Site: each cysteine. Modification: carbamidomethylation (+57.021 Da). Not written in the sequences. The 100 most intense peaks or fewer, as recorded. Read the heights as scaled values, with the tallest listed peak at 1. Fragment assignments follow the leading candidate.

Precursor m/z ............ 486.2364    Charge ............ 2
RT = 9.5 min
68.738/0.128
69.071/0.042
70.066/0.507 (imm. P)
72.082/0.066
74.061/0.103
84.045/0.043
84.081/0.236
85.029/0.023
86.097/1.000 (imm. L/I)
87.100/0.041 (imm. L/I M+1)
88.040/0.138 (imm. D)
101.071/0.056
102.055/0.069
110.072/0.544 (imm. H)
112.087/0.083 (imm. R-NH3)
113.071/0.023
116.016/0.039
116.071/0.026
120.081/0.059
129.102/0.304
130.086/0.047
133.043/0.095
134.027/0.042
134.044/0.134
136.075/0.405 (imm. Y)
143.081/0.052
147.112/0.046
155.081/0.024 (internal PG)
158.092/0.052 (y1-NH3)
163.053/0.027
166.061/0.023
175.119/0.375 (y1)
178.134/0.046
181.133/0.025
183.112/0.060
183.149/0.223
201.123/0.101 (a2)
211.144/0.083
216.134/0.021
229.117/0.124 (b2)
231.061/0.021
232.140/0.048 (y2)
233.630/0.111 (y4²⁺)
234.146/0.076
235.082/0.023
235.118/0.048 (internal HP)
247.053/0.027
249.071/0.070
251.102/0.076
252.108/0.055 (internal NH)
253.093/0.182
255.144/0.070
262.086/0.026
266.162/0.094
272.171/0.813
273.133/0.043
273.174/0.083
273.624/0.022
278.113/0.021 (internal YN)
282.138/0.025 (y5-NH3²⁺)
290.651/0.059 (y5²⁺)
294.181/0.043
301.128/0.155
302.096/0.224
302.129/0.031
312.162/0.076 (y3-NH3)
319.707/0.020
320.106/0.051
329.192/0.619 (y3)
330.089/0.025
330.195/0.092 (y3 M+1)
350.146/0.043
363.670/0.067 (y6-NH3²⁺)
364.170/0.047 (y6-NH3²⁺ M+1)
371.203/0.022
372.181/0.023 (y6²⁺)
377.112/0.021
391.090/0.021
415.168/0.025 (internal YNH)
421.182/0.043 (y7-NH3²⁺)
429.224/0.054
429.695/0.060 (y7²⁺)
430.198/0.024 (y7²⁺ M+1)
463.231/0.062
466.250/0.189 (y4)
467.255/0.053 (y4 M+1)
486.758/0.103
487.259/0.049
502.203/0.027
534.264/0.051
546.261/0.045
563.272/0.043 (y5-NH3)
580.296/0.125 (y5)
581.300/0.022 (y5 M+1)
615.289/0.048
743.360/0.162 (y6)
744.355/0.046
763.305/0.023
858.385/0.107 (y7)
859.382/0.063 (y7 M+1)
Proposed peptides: {"IDYNHPGR": "99%"}
Modifications: none | Intensity explained: 53% | Bond coverage: 7 of 7 | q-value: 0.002 | Taxon: Homo sapiens | Measured neutral mass: 970.458 Da

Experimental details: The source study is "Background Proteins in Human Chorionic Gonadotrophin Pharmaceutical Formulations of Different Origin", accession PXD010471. The biological source of the sample is Homo sapiens. Proteolytic enzyme: trypsin. Peptides were fragmented with HCD and the spectra were recorded on Q Exactive.